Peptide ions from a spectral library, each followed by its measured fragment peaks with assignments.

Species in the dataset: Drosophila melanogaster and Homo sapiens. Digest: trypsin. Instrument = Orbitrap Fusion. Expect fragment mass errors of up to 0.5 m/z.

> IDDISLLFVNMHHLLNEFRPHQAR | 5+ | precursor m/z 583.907
[120.0,52%] <imm F>,[129.2,12%],[130.1,10%],[136.1,12%],
[143.0,11%],[157.1,9%] <y1-H2O>,[173.1,16%],[175.1,10%] <y1>,
[183.1,11%],[185.1,15%],[187.0,11%],[199.2,11%],
[201.1,53%] <a2>,[219.1,12%],[227.1,9%],[229.1,25%],
[233.1,11%],[314.1,11%],[316.1,10%] <a3>,[344.1,15%] <b3>,
[361.1,13%],[413.1,19%],[429.2,9%],[431.2,11%],
[456.4,25%] <y7++>,[457.2,9%],[507.1,13%],[526.1,20%],
[552.6,30%] <y13+++>,[568.8,14%],[578.1,20%],[596.0,15%],
[608.2,12%] <y5>,[628.4,10%],[634.3,69%] <y15+++ or y10++>,[635.4,10%],
[639.1,10%],[667.2,44%] <y16+++>,[668.3,12%],[670.7,12%],
[682.6,20%],[691.0,50%] <y11++ or b12-H2O++>,[710.4,10%],[716.3,100%] <y17+++>,
[717.2,17%],[747.9,10%],[751.2,11%],[753.8,60%] <y18+++>,
[754.6,10%],[759.5,83%] <y12++>,[760.5,19%],[789.8,19%],
[791.5,11%],[801.5,9%],[820.6,19%],[827.9,39%] <y13++>,
[828.9,17%],[866.4,10%],[893.3,11%] <y14++ or y7-H2O>,[942.1,11%],
[950.6,41%] <y15++>,[951.3,16%],[1000.1,17%] <y16++>,[1073.9,20%] <y17++>
Assignment confidence: 99%

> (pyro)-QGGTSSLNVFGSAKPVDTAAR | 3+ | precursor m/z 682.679
[120.0,36%] <imm F>,[129.2,51%],[131.0,20%],[141.0,19%] <a2>,
[159.0,13%] <y3++>,[175.0,16%] <y1>,[186.0,24%],[199.0,16%],
[200.2,13%],[228.0,22%] <y2-H2O>,[246.1,16%] <y2>,[283.1,16%],
[288.1,16%],[309.0,33%] <b4-H2O>,[310.1,16%],[315.1,17%],
[327.1,44%] <b4>,[357.1,15%],[361.0,16%],[365.2,22%],
[378.1,23%],[396.0,24%] <b5-H2O>,[414.0,42%] <b5>,[418.1,22%] <y4>,
[465.0,20%],[470.1,19%],[490.2,14%],[501.1,13%] <b6>,
[502.9,16%],[533.2,15%] <y5>,[537.2,30%] <y11++>,[560.8,17%],
[577.5,17%],[595.4,14%] <b13++>,[601.4,17%],[610.2,72%] <y12++>,
[611.1,16%],[613.2,13%],[615.5,16%],[631.0,24%],
[659.9,35%] <y13++>,[660.8,13%],[662.3,13%],[670.6,20%],
[676.6,15%] <p-H2O+++>,[716.9,83%] <y14++>,[717.9,14%],[729.3,100%] <y7>,
[730.2,42%] <y7 13C>,[731.2,15%],[773.5,47%] <y15++>,[774.3,14%],
[817.0,54%] <y16++>,[818.4,16%],[828.2,15%],[858.5,13%],
[860.5,82%] <y17++>,[894.0,15%],[928.4,14%] <y9>,[1015.4,15%] <y10>,
[1021.2,14%],[1072.5,27%] <y11>,[1073.7,27%],[1219.7,25%] <y12>
Assignment confidence: 99%

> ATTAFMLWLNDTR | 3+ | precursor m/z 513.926
[120.2,13%] <imm F>,[127.2,4%],[130.2,21%],[132.2,4%],
[145.2,20%] <a2>,[159.1,77%] <imm W>,[160.1,6%],[170.1,6%],
[173.2,18%] <b2 or b4++>,[175.2,8%] <y1>,[187.2,13%],[203.2,4%],
[217.2,4%],[219.2,4%],[238.2,6%],[251.2,6%],
[255.3,5%],[256.2,11%] <b3-H2O>,[259.2,5%] <y2-NH3>,[272.2,10%],
[275.2,4%],[276.2,100%] <y2>,[277.2,10%],[279.1,8%],
[300.2,7%],[302.1,6%],[309.4,5%],[320.2,12%],
[327.2,6%] <b4-H2O>,[345.2,5%] <b4>,[350.2,6%],[385.4,5%],
[391.2,11%] <y3>,[392.2,4%],[394.2,5%],[403.0,6%],
[433.2,5%],[451.2,4%],[456.2,6%],[474.2,6%] <b5-H2O>,
[488.2,11%] <y4-NH3>,[489.2,4%] <y4-NH3 13C>,[492.3,6%] <b5>,[505.2,69%] <y4>,
[506.2,13%] <y4 13C>,[516.2,10%],[534.2,4%],[587.2,11%],
[601.2,7%] <y5-NH3>,[605.2,9%] <b6-H2O>,[618.3,74%] <y5>,[619.2,18%] <y5 13C>,
[623.2,4%] <b6>,[629.2,7%],[700.2,12%],[701.2,4%],
[718.3,6%],[787.2,5%],[804.3,52%] <y6>,[805.3,17%] <y6 13C>,
[886.3,5%],[917.4,16%] <y7>,[918.4,7%] <y7 13C>,[1048.4,7%] <y8>
Assignment confidence: 99%

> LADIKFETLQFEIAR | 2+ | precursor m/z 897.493
[120.0,12%] <imm F>,[129.1,58%],[130.1,13%],[136.1,21%],
[157.1,12%] <a2 or y1-H2O>,[159.0,11%],[175.1,22%] <y1>,[185.1,30%] <b2>,
[199.1,17%],[201.1,25%],[213.1,12%],[216.1,11%],
[227.1,15%],[228.1,12%],[229.1,18%],[242.1,13%],
[244.1,19%],[298.1,29%],[300.1,100%] <b3>,[301.1,18%],
[359.1,11%] <y3>,[383.2,11%],[385.2,45%] <a4>,[413.2,20%] <b4>,
[592.0,23%],[593.0,15%],[635.3,20%] <y5>,[670.2,10%] <b6-H2O>,
[682.6,16%],[688.3,19%] <b6>,[689.3,17%],[691.6,56%] <y11++>,
[747.9,37%] <y12++>,[763.2,18%] <y6>,[764.3,14%],[780.6,12%],
[805.5,15%] <y13++>,[813.6,16%],[814.5,28%],[817.3,14%] <b7>,
[868.6,11%],[876.4,20%] <y7>,[877.4,17%],[880.4,14%],
[889.1,20%],[972.9,12%],[977.4,36%] <y8>,[978.4,17%] <y8 13C>,
[1003.4,13%],[1036.7,16%],[1037.6,23%],[1038.4,12%],
[1041.5,13%],[1079.3,11%],[1085.4,12%],[1093.6,17%],
[1094.6,15%],[1106.5,44%] <y9>,[1107.5,30%] <y9 13C>,[1116.4,10%],
[1178.6,19%],[1253.6,49%] <y10>,[1254.5,34%] <y10 13C>,[1255.6,11%]
Assignment confidence: 99%